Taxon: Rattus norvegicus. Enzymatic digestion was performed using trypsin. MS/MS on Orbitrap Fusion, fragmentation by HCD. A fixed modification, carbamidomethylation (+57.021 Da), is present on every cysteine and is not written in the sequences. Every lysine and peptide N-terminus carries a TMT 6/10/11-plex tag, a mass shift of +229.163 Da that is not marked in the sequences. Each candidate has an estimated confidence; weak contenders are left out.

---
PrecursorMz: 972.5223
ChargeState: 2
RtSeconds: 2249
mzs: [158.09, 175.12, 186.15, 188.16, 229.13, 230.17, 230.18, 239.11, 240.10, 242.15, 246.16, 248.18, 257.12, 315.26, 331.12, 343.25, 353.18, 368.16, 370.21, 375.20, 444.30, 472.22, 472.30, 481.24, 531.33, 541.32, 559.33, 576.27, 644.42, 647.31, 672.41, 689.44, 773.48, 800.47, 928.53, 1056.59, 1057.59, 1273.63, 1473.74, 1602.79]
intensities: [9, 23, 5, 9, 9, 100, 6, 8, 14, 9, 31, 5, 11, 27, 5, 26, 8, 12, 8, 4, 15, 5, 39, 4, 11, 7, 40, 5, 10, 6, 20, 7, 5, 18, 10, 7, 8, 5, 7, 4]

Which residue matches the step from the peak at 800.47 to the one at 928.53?
Gap 128.06: glutamine (Q), residue mass 128.06.

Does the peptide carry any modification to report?
The answer is no.

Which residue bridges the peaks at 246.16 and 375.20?
Subtraction gives 129.04, which matches the residue mass of glutamate (E) (129.04).

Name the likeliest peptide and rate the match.
LESLQQQLQASNEAR
Assignment confidence: very strong

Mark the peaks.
[(175.12, "y1"), (246.16, "y2"), (375.20, "y3"), (576.27, "y5"), (647.31, "y6"), (343.25, "b1"), (472.30, "b2"), (559.33, "b3"), (672.41, "b4"), (800.47, "b5"), (928.53, "b6"), (1056.59, "b7"), (158.09, "y1-NH3"), (229.13, "y2-NH3"), (472.22, "y4-NH3"), (541.32, "b3-H2O"), (315.26, "a1"), (444.30, "a2"), (531.33, "a3"), (644.42, "a4"), (242.15, "internal-LQ"), (257.12, "internal-QQ"), (331.12, "internal-SNE"), (370.21, "internal-LQQ"), (230.17, "whole tag"), (1057.59, "b7 M+1")]

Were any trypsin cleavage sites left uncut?
None were missed.

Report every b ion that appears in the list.
b1, b2, b3, b4, b5, b6 and b7.